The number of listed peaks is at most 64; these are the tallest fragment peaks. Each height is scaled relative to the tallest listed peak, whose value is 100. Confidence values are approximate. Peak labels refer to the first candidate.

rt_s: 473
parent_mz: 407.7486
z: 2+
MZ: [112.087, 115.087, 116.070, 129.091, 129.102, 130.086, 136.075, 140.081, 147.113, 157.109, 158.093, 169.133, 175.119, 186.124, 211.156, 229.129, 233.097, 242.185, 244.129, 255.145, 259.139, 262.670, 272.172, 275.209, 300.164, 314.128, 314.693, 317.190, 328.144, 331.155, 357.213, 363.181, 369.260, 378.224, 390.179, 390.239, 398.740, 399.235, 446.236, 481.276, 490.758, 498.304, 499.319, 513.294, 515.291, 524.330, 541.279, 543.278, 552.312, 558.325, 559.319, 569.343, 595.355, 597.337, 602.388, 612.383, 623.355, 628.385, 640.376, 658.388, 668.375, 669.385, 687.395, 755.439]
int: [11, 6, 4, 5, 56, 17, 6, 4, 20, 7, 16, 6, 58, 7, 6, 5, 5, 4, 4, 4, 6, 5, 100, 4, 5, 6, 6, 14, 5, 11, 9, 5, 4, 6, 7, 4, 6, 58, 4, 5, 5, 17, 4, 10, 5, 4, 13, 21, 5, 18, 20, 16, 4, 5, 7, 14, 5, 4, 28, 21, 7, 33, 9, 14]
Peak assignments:
mz,ion
175.12,y1
317.19,y3
446.24,y4
559.32,y5
658.39,y6
369.26,b3
498.30,b4
569.34,b5
640.38,b6
157.11,y1-H2O
158.09,y1-NH3
229.13,y2-NH3
300.16,y3-NH3
481.28,b4-NH3
552.31,b5-NH3
623.36,b6-NH3
612.38,a6
398.74,precursor-H2O 2+
399.24,precursor-NH3 2+
112.09,Imm-R-NH3
Peptide call: RVLEAAR (almost certain, 99%)
Molecular formula: C34H63N13O10
Monoisotopic mass: 813.4821 Da
Error: +0.7 ppm
Intensity explained: 39%
Backbone bonds with an ion: 6 of 6
Organism: Akkermansia muciniphila
Measured neutral mass: 813.483 Da

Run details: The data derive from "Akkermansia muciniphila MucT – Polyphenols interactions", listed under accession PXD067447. Sample origin: Akkermansia muciniphila ATCC BAA-835. Sample conditions: strain: MucT (ATCC BAA-835); material: cells; medium: basal medium; treatment: vehicle control; time: 12 h. Enzymatic digestion was performed using trypsin. MS/MS on Orbitrap Exploris 480, fragmentation by HCD.